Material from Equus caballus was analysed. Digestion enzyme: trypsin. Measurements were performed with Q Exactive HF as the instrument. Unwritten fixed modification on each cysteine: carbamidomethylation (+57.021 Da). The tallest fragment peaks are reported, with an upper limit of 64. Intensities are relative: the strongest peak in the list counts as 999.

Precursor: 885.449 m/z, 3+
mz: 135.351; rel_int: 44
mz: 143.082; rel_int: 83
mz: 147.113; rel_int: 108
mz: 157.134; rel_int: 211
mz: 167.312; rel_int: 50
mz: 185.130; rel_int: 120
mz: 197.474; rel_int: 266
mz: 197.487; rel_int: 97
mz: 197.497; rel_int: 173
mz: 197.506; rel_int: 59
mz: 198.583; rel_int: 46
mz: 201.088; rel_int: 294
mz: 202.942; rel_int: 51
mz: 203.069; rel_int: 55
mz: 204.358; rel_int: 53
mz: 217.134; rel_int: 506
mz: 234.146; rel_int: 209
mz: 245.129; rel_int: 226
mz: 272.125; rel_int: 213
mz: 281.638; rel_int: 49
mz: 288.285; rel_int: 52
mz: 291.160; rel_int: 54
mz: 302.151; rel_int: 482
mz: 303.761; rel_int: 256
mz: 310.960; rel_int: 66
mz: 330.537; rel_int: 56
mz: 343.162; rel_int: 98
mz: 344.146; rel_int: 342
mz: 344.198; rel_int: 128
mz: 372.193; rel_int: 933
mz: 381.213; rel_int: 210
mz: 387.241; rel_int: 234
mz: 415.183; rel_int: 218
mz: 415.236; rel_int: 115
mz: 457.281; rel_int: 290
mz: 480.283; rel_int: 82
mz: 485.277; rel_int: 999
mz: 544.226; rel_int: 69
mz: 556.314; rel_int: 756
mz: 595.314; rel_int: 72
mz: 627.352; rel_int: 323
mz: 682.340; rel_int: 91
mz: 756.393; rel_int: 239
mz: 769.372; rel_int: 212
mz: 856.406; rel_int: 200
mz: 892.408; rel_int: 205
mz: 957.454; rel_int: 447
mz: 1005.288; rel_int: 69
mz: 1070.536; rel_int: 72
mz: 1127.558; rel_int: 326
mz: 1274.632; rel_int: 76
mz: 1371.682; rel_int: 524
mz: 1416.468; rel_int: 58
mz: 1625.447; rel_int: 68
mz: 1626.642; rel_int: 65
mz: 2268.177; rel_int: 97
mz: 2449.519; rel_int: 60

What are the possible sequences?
{"(pyro)-QFLLAAEAIDDIPFGITSSSDVFSK": 0.99}

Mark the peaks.
143.08 int. AA; 147.11 y1; 157.13 int. LA-CO; 185.13 int. LA; 201.09 int. AE; 217.13 int. PF-CO; 234.15 y2; 245.13 int. PF; 272.13 int. AAE; 302.15 int. PFG; 343.16 int. AAEA; 344.15 int. IDD; 344.20 a3; 372.19 b3; 381.21 y3; 415.18 int. AIDD; 415.24 int. IPFG; 457.28 a4; 480.28 y4; 485.28 b4; 556.31 b5; 595.31 y5; 627.35 b6; 682.34 y6; 756.39 b7; 769.37 y7; 856.41 y8; 957.45 y9; 1070.54 y10; 1127.56 y11; 1274.63 y12; 1371.68 y13

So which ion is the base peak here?
The ion at m/z 485.277 is b4, corresponding to the first 4 residues (QFLL), charge 1+.